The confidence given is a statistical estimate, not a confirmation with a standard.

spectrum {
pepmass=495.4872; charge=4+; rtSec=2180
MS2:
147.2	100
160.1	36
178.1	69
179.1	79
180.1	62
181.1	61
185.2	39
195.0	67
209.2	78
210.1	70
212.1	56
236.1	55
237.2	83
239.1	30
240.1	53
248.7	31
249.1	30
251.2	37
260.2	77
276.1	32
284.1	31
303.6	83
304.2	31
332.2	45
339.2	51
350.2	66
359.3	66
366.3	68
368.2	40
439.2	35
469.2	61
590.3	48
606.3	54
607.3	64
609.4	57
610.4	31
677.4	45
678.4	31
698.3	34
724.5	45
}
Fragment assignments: {"y1 +K": 147.2, "y2 +L": 260.2, "y3 +V": 359.3, "y4^2+ +H": 249.1, "y5 +I": 609.4, "y6 +D": 724.5, "b2-H2O": 239.1, "y5 M+1": 610.4}
Assignment: QQTEHAVEGDC[Carbamidomethyl]DIHVLK (confidence 90%)
Modifications: carbamidomethylation on C11
Chemical formula: C82H131N25O30S
Calculated monoisotopic mass: 1977.9214 Da
Precursor mass error: -0.9 ppm
Measured neutral mass: 1977.920 Da
Order not shown by the fragments: Q1-C11

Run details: Digestion was done with trypsin. The data were collected using HCD fragmentation. MS2 resolution: low (0.5 m/z tolerance).